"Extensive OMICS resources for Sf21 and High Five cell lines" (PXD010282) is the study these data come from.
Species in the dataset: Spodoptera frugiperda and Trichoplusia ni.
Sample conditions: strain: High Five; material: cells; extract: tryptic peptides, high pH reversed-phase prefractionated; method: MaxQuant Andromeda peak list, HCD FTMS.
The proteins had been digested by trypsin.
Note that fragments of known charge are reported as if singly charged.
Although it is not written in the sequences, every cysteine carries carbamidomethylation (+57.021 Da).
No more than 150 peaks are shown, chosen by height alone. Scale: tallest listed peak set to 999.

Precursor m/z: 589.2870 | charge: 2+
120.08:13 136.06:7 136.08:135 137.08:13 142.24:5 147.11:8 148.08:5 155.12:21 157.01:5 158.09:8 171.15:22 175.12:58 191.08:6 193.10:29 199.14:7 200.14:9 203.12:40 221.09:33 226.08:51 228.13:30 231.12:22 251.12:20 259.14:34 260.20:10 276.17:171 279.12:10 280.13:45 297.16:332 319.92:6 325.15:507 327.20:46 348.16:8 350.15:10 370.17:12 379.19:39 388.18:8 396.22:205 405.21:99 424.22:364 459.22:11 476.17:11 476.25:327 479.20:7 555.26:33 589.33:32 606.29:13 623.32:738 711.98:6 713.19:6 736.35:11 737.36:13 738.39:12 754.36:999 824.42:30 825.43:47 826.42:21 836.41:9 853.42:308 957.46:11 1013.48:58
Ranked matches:
1) (pyro)-QNVVMFAETR, probability 99%
Modified residues: cyclisation to pyroglutamate on the N-terminus
Calculated monoisotopic mass: 1176.5597 Da
Cleavages seen: 8 of 9
Protein: long-chain-fatty-acid--CoA ligase (LOC113493061, A0A7E5VEC6)
Organism: Trichoplusia ni
Peak annotations: {"754.36": "y6+", "623.32": "y5+", "325.15": "b3+", "424.22": "b4+", "297.16": "a3+", "476.25": "y4+", "853.42": "y7+", "396.22": "a4+", "276.17": "y2+", "405.21": "y3+", "175.12": "y1+", "226.08": "b2+", "203.12": "internal VM-CO", "259.14": "y2-NH3+", "555.26": "b5+", "231.12": "internal VM", "171.15": "internal VV-CO", "251.12": "internal MF-CO", "606.29": "y5-NH3+", "120.08": "imm. F", "459.22": "y4-NH3+", "736.35": "y6-H2O+", "279.12": "internal MF", "350.15": "internal MFA", "158.09": "y1-NH3+", "388.18": "y3-NH3+", "348.16": "internal FAE", "479.20": "internal MFAE", "199.14": "internal VV"}